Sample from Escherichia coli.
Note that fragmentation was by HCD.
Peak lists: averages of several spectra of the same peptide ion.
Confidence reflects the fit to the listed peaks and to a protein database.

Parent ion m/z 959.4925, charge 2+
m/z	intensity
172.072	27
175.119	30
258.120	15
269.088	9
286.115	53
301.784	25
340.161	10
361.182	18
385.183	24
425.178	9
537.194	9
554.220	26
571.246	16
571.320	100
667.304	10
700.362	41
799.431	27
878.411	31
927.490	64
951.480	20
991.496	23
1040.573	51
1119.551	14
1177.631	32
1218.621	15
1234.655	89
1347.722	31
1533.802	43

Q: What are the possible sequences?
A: NGNVGEIGHIQVEPLGER
How sure: 99%

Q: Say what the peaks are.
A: b2 172.072, y1 175.119, a3 258.120, b3-NH3 269.088, b3 286.115, y3 361.182, b4 385.183, b5-NH3 425.178, b6-NH3 554.220, b6 571.246, y5 571.320, b7-NH3 667.304, y6 700.362, y7 799.431, b9 878.411, y8 927.490, b10 991.496, y9 1040.573, b11 1119.551, y10 1177.631, b12 1218.621, y11 1234.655, y14 1533.802

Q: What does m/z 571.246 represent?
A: The signal at m/z 571.246 corresponds to b6, namely the first 6 residues (NGNVGE), charge 1+.

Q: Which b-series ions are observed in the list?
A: b2, b3, b4, b6, b9, b10, b11 and b12.

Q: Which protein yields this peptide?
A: DNA-binding transcriptional dual regulator NagC (nagC, P0AF20), residues 239 to 256.